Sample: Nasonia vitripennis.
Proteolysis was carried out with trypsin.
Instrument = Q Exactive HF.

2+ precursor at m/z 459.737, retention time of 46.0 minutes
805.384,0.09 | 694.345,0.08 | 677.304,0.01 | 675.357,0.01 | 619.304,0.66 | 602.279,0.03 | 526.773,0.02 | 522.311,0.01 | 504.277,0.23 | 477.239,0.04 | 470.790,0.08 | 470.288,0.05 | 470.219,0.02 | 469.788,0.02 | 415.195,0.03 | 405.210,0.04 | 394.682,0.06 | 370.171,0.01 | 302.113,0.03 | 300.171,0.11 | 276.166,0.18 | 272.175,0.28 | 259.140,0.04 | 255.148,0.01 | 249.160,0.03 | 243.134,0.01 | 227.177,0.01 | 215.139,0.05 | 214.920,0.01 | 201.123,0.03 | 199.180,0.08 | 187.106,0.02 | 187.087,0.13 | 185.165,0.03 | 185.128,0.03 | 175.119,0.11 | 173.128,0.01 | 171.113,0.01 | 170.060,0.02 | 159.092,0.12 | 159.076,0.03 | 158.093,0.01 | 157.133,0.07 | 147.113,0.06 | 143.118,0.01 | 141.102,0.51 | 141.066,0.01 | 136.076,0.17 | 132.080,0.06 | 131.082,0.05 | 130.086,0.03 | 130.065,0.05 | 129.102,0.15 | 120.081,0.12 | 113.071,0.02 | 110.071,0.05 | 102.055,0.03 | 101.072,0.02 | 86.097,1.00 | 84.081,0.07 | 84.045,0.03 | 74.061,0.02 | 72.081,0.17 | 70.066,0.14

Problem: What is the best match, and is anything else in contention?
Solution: {"LWDVETR": "99%"}

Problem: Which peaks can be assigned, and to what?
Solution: 86.097 = immonium L/I; 619.304 = y5; 272.175 = a2; 504.277 = y4; 276.166 = y2; 72.081 = immonium V; 159.092 = immonium W; 175.119 = y1; 300.171 = b2; 805.384 = y6; 394.682 = y6-NH3++; 405.210 = y3; 259.140 = y2-NH3; 84.045 = immonium E-H2O; 415.195 = b3; 102.055 = immonium E; 302.113 = int(WD); 602.279 = y5-NH3; 74.061 = immonium T; 158.093 = y1-NH3

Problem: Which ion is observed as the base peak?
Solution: m/z 86.097 is assigned as immonium L/I, that is, the immonium ion of leucine or isoleucine.

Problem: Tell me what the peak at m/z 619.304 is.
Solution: At m/z 619.304: y5, corresponding to the last 5 residues (DVETR), charge 1+.